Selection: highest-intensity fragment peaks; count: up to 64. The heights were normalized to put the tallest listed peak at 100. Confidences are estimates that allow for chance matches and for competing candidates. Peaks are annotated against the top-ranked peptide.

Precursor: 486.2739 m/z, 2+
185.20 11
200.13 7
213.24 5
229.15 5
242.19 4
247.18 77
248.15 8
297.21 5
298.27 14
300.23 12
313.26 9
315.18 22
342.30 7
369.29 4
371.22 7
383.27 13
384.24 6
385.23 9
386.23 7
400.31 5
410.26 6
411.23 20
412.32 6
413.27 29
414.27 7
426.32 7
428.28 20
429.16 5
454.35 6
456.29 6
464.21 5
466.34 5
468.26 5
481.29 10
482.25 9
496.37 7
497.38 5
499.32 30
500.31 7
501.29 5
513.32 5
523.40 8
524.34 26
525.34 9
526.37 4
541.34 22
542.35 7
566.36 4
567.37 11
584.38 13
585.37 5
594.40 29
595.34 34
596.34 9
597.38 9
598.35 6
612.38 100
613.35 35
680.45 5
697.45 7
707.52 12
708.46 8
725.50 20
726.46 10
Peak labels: {"b2": 200.13, "y2-18": 229.15, "y2": 247.18, "b3-18": 297.21, "b3": 315.18, "y3-18": 342.30, "a4": 400.31, "b4-18": 410.26, "b4-17": 411.23, "b4-17 isotope": 412.32, "y4-18": 413.27, "y4-18 isotope": 414.27, "b4": 428.28, "b4 isotope": 429.16, "a5": 513.32, "b5-18": 523.40, "b5-17": 524.34, "b5-17 isotope": 525.34, "b5": 541.34, "b5 isotope": 542.35, "a6": 584.38, "b6-18": 594.40, "b6-17": 595.34, "b6-17 isotope": 596.34, "b6": 612.38, "b6 isotope": 613.35, "a7": 697.45, "b7-18": 707.52, "b7": 725.50, "b7 isotope": 726.46}
Possible peptides:
1. QADILAIVE, confident
Modifications: none
Precursor mass error: -0.3 ppm
Bond coverage: 6 of 8
Observed mass: 970.533 Da
Stretches of unproven order: Q1-A2, V8-E9

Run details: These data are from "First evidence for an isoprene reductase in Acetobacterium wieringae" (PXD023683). The sample: organism: enrichment culture (Acetobacterium wieringae and Comamonas sp.); material: cells; medium: H2/bicarbonate minimal medium; treatment: no isoprene; time: 10 days. For digestion, trypsin was used. Instrument = Orbitrap Fusion Lumos; fragmentation = HCD. Fragment tolerance: 0.5 m/z.